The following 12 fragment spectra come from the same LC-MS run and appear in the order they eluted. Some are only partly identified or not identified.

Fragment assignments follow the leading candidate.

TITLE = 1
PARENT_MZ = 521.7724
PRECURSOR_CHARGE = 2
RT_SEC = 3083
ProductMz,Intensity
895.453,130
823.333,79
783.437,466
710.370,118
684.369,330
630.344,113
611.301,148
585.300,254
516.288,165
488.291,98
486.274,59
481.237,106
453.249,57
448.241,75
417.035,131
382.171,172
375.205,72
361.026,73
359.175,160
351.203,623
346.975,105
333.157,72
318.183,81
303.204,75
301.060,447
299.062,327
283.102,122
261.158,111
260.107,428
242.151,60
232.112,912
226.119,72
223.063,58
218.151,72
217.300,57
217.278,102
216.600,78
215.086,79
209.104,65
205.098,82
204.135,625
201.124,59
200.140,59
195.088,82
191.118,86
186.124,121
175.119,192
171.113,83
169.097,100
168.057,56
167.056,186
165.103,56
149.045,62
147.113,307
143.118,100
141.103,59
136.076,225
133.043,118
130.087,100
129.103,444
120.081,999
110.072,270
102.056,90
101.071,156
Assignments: {"147.11": "y1", "204.14": "y2", "303.20": "y3", "585.30": "y7", "684.37": "y8", "783.44": "y9", "260.11": "b2", "359.18": "b3", "129.10": "y1-H2O", "130.09": "y1-NH3", "186.12": "y2-H2O", "133.04": "a1", "232.11": "a2", "283.10": "internal-GD[-18.0106]GA"}
Best hit: C[+57.0215]VVVGD[-18.0106]GAVGK
Estimated probability: 85%
Runners-up: n/a
Modified residues: carbamidomethylation on C1 and dehydration on D6
Chemical formula: C44H75N13O14S
Error: +2.4 ppm
Backbone bonds with an ion: 6 of 10
Residues whose order the peaks leave open: C1-V2, G5-A8

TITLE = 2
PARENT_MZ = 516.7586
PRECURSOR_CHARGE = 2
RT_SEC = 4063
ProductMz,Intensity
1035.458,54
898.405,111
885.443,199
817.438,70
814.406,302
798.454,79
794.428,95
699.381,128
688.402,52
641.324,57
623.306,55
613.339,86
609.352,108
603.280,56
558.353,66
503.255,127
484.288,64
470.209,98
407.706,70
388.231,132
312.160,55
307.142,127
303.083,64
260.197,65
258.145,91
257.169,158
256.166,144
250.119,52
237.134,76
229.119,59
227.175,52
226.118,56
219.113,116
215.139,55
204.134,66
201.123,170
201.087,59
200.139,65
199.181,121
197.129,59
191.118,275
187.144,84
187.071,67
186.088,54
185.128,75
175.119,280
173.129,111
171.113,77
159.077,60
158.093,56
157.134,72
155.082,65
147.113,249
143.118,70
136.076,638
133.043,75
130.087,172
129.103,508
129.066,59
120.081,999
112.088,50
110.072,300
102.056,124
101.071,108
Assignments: {"175.12": "y1", "388.23": "y4", "503.26": "y5", "699.38": "y7", "814.41": "y8", "407.71": "y8++", "885.44": "y9", "219.11": "b2", "158.09": "y1-NH3", "191.12": "a2", "112.09": "imm. R-NH3", "120.08": "imm. F"}
Best hit: FADLT[-18.0106]DAAAR
Estimated probability: 75%
Runners-up: FADLTD[-18.0106]AAAR (5%)
The peaks do not settle the modification site.

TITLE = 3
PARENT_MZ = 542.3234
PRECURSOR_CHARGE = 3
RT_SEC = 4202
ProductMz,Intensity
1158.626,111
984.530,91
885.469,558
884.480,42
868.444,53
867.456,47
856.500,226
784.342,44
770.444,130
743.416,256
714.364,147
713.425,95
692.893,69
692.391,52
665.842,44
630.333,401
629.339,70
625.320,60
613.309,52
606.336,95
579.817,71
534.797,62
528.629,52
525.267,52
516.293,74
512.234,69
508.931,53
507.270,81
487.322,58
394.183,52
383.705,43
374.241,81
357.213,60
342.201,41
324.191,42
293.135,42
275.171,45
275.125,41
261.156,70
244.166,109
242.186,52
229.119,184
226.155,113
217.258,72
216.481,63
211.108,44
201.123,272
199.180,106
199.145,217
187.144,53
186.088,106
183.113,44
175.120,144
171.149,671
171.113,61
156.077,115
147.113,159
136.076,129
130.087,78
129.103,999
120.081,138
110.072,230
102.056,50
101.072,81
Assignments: {"156.08": "y1", "293.14": "y2", "394.18": "y3", "507.27": "y4", "606.34": "y5", "1158.63": "y10", "579.82": "y10++", "692.39": "y12++", "242.19": "b2", "275.13": "y2-H2O", "101.07": "imm. Q", "110.07": "imm. H", "692.89": "y12++ isotope"}
Best hit: LKPKPIDVQVITHH
Estimated probability: 90%
Runners-up: n/a
Modified residues: none
Chemical formula: C75H125N21O19
Error: +1.4 ppm
Backbone bonds with an ion: 7 of 13
Residues whose order the peaks leave open: L1-K2, P3-K4, P5-Q9

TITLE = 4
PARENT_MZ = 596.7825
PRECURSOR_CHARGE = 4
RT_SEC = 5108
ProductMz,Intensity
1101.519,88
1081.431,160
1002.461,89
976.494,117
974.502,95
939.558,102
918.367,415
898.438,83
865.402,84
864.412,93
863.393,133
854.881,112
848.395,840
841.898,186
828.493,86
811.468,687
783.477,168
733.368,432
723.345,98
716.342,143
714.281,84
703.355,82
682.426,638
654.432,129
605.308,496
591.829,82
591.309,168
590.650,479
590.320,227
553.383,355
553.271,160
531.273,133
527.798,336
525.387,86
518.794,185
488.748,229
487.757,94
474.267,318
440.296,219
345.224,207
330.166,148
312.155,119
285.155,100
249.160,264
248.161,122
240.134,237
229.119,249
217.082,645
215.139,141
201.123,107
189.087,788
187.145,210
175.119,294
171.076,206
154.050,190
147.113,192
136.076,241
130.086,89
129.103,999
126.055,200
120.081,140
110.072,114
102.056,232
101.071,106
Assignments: {"147.11": "y1", "248.16": "y2", "865.40": "y7", "1002.46": "y8", "1101.52": "y9", "863.39": "y14++", "723.35": "y18+++", "217.08": "b2", "330.17": "b3", "129.10": "y1-H2O", "130.09": "y1-NH3", "854.88": "y14-NH3++", "312.16": "b3-H2O", "189.09": "a2", "101.07": "imm. Q", "102.06": "imm. E", "110.07": "imm. H"}
Best hit: SELDTIDSQHR[+0.9840]VHEDIEMTK
Estimated probability: 20%
Runners-up: SELDTIDSQ[+0.9840]HRVHEDIEMTK (15%)
The peaks do not settle the modification site.

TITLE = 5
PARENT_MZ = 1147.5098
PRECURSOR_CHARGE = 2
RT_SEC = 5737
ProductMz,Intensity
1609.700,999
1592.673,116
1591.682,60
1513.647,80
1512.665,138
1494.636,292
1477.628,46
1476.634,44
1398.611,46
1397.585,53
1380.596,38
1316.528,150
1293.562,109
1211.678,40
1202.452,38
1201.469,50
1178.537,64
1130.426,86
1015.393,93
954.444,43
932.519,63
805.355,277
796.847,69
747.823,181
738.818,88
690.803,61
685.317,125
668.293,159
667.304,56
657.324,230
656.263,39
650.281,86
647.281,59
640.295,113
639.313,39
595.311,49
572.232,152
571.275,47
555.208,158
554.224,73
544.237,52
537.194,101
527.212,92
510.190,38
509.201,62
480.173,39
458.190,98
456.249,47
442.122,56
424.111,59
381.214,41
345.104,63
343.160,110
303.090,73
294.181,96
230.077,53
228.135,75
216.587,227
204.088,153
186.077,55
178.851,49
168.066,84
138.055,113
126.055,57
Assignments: {"656.26": "y6", "1015.39": "y9", "1130.43": "y10", "1316.53": "y12", "1609.70": "y15", "805.36": "y15++", "228.14": "b2", "343.16": "b3", "458.19": "b4", "572.23": "b6", "685.32": "b7", "1397.59": "y13-H2O", "1494.64": "y14-H2O", "747.82": "y14-H2O++", "1591.68": "y15-H2O", "1592.67": "y15-NH3", "796.85": "y15-NH3++", "554.22": "b6-H2O", "555.21": "b6-NH3", "667.30": "b7-H2O", "668.29": "b7-NH3", "544.24": "a6", "657.32": "a7", "230.08": "internal-ND", "294.18": "internal-PPV", "345.10": "internal-NDN[+0.9840]", "381.21": "internal-PPVS", "595.31": "internal-PPVSVD"}
Best hit: LNDN[+0.9840]GGLPPVSVDTEESHDSNP
Estimated probability: 90%
Runners-up: n/a
Modified residues: deamidation on N4
Chemical formula: C94H144N26O41
Error: +3.0 ppm
Backbone bonds with an ion: 9 of 21
Residues whose order the peaks leave open: L1-N2, P8-V10, S11-V12, T14-E16, S17-P22

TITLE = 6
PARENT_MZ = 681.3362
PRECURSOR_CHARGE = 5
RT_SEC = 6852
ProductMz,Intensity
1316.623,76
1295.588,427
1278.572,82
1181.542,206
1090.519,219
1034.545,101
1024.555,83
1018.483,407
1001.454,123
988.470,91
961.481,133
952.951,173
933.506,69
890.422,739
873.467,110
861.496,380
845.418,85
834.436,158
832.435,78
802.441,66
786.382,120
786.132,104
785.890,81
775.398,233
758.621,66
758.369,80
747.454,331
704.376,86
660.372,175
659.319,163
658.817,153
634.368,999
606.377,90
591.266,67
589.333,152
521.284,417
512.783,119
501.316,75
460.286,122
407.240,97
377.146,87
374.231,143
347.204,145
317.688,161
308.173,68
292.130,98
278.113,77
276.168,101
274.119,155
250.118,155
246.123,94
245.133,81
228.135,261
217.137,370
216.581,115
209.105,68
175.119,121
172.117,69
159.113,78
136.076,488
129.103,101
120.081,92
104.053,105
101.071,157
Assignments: {"175.12": "y1", "276.17": "y2", "501.32": "y4", "1316.62": "y12", "658.82": "y12++", "845.42": "y15++", "952.95": "y17++", "988.47": "y18++", "659.32": "y18+++", "245.13": "b2", "217.14": "a2", "101.07": "imm. Q", "104.05": "imm. M"}
Best hit: MLQALEREPMNLASQMNKPGMQESADKPTR as its M+1 isotope
Estimated probability: 90%
Runners-up: n/a
Modified residues: none
Chemical formula: C140H237N43O47S4
Backbone bonds with an ion: 8 of 29
Residues whose order the peaks leave open: M1-L2, Q3-L12, S14-Q15, M16-K18, P19-D26, K27-P28

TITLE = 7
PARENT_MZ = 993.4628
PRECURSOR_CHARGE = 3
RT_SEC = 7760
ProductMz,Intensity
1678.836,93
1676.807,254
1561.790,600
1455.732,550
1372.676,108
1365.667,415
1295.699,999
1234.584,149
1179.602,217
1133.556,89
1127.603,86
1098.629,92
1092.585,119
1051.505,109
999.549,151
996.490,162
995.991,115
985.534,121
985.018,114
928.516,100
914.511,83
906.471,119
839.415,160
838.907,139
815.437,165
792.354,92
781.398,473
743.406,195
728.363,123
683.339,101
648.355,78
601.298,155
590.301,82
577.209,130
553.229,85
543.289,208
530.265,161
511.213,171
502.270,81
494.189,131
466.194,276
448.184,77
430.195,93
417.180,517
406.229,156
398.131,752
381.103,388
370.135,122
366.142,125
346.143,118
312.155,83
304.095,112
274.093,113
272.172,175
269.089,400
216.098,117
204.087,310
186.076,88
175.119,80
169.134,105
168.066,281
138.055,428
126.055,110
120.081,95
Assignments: {"406.23": "y4", "543.29": "y5", "743.41": "y7", "906.47": "y8", "1179.60": "y11", "590.30": "y11++", "1365.67": "y13", "683.34": "y13++", "1561.79": "y15", "781.40": "y15++", "1676.81": "y16", "838.91": "y16++", "995.99": "y19++", "1133.56": "y21++", "1234.58": "y23++", "269.09": "b3", "398.13": "b4", "511.21": "b5", "1051.51": "y20-NH3++", "381.10": "b4-NH3", "494.19": "b5-NH3", "370.14": "a4", "216.10": "internal-TN", "312.16": "internal-VDP", "430.20": "internal-TNVD", "120.08": "imm. F", "839.42": "y16++ isotope", "996.49": "y19++ isotope"}
Best hit: N[-17.0265]GNELSDFQTNVDPVGESVSYSIHSTAK
Estimated probability: 35%
Runners-up: NGN[-17.0265]ELSDFQTNVDPVGESVSYSIHSTAK (35%)
The peaks do not settle the modification site.

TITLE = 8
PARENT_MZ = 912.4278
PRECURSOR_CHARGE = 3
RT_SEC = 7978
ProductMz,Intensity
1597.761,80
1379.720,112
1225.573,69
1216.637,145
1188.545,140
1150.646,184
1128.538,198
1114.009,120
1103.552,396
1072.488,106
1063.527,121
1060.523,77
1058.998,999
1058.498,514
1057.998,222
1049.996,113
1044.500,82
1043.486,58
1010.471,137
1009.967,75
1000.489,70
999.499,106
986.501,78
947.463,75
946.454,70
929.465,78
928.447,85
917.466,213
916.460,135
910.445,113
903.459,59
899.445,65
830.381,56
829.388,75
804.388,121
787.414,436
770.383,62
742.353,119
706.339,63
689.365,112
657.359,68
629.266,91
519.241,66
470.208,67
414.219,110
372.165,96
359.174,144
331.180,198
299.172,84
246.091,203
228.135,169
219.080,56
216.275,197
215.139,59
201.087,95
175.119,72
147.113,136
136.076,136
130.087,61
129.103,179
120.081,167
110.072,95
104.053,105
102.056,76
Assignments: {"147.11": "y1", "519.24": "y4", "1072.49": "y9", "1058.00": "y17++", "246.09": "b3", "359.17": "b4", "1050.00": "b18++", "129.10": "y1-H2O", "130.09": "y1-NH3", "331.18": "a4", "102.06": "imm. E", "104.05": "imm. M", "136.08": "imm. Y", "1058.50": "y17++ isotope", "1059.00": "y17++ 2nd isotope"}
Best hit: MGGLMQPPYEVWRDPNNIDENEK as its M+3 isotope
Estimated probability: 90%
Runners-up: n/a
Modified residues: none
Chemical formula: C118H178N32O39S2
Backbone bonds with an ion: 7 of 22
Residues whose order the peaks leave open: M1-G3, M5-Q6, P7-D14, P15-I18, E20-E22

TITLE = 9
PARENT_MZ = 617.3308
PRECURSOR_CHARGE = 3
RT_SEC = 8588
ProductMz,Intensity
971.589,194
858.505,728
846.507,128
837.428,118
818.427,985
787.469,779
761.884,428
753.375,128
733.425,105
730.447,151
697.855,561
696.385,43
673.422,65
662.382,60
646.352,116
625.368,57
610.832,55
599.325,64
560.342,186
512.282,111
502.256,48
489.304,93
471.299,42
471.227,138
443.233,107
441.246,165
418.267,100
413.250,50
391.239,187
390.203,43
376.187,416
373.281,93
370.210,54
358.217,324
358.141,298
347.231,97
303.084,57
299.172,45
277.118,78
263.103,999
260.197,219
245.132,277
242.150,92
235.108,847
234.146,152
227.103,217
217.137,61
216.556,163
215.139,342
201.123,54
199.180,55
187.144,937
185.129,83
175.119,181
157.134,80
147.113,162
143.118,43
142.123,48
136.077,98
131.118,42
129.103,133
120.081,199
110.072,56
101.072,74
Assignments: {"175.12": "y1", "837.43": "y7", "610.83": "y10++", "646.35": "y11++", "697.86": "y12++", "761.88": "y13++", "818.43": "y14++", "215.14": "b2", "753.38": "y13-NH3++", "187.14": "a2", "299.17": "internal-ALN", "101.07": "imm. Q", "120.08": "imm. F"}
Best hit: TILQCALNRPAFFAER
Estimated probability: 90%
Runners-up: n/a
Modified residues: none
Chemical formula: C83H132N24O22S
Error: +2.0 ppm
Backbone bonds with an ion: 7 of 15
Residues whose order the peaks leave open: T1-I2, L7-R9, P10-E15

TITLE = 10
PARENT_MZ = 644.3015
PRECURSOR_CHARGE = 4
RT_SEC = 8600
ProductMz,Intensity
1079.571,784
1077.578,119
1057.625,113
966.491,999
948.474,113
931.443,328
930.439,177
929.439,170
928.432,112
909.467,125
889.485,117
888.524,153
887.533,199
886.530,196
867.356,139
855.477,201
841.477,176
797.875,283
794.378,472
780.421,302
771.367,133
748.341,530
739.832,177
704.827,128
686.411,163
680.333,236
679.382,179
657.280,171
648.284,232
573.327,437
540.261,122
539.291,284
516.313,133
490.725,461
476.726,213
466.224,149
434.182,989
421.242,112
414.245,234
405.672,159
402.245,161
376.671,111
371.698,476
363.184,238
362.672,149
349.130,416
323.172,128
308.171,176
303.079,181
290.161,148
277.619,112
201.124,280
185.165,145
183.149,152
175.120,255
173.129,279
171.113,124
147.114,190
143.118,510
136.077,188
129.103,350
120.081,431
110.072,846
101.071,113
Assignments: {"175.12": "y1", "402.25": "y3", "680.33": "y5", "794.38": "y6", "931.44": "y7", "466.22": "y7++", "405.67": "b6++", "739.83": "b12-H2O++", "110.07": "imm. H", "120.08": "imm. F", "136.08": "imm. Y"}
Best hit: IHFC[+57.0215]HDLVSLC[+57.0215]NFHNYDNLR
Estimated probability: 85%
Runners-up: n/a
Modified residues: carbamidomethylation on C4 and carbamidomethylation on C11
Chemical formula: C113H164N34O32S2
Error: +3.0 ppm
Backbone bonds with an ion: 6 of 19
Residues whose order the peaks leave open: I1-D6, L7-F13, Y16-D17, N18-L19

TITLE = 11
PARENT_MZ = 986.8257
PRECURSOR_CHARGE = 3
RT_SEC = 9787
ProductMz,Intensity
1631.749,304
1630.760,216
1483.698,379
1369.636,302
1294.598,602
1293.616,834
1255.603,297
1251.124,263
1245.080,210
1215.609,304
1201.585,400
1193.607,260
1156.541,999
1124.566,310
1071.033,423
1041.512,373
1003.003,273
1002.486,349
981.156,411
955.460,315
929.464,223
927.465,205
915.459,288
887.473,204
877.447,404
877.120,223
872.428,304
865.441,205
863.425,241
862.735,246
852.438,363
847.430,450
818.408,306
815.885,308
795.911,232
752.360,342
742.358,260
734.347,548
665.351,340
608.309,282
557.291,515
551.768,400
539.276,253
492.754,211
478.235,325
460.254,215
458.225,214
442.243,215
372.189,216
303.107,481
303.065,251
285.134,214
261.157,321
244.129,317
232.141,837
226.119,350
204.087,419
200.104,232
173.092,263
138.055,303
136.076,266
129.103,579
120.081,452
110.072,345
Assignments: -
Best hit: no peptide assigned

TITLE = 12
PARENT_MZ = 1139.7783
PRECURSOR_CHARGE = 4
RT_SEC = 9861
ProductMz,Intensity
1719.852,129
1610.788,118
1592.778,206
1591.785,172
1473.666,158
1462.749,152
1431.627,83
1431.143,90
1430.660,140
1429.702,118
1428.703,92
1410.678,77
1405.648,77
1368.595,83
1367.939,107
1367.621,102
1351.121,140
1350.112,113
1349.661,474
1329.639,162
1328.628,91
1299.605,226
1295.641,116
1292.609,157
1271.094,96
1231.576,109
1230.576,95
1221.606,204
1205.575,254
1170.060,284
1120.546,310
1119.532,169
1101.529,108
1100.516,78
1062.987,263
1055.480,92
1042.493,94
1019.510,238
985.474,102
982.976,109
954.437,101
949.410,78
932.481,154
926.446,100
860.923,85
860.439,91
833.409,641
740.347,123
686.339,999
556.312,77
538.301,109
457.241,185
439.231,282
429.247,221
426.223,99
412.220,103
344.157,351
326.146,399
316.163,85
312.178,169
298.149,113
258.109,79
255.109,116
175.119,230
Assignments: {"175.12": "y1", "312.18": "y2", "426.22": "y3", "686.34": "y5", "833.41": "y6", "932.48": "y7", "1019.51": "y8", "1120.55": "y9", "1221.61": "y10", "1349.66": "y12", "1462.75": "y13", "1591.79": "y14", "1719.85": "y16", "860.44": "y16++", "982.98": "y18++", "1062.99": "y19++", "1119.53": "y20++", "1170.06": "y21++", "1205.58": "y22++", "1271.09": "y23++", "1299.61": "y24++", "1350.11": "y25++", "1473.67": "y27++", "344.16": "b5", "457.24": "b6", "556.31": "b7", "985.47": "b10", "1042.49": "b11", "1295.64": "b14", "1410.68": "b15", "1610.79": "b17", "255.11": "b4-H2O", "326.15": "b5-H2O", "439.23": "b6-H2O", "538.30": "b7-H2O", "740.35": "b16-H2O++", "1592.78": "b17-H2O", "316.16": "a5", "429.25": "a6", "258.11": "internal-GAE"}
Best hit: GGTGAIVEYHGPGVDSISC[+57.0215]TGMATIC[+57.0215]NMGAEIGATTSVFPYNHR
Estimated probability: 90%
Runners-up: n/a
Modified residues: carbamidomethylation on C19 and carbamidomethylation on C26
Chemical formula: C193H299N55O65S4
Error: +3.9 ppm
Backbone bonds with an ion: 29 of 43
Residues whose order the peaks leave open: G1-A5, E8-H10, P12-V14, S16-I17, S18-C19, N27-M28, G29-A30, G33-A34, P40-Y41

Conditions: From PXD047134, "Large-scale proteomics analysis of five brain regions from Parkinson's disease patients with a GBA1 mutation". Sample: Homo sapiens. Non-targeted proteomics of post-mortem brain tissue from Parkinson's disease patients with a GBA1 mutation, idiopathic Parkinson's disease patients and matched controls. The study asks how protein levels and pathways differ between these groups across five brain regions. Sample details: material: brain tissue; clinical group: idiopathic Parkinson's disease. The peptides come from proteins digested with trypsin. Instrument and fragmentation method: Q Exactive HF, HCD.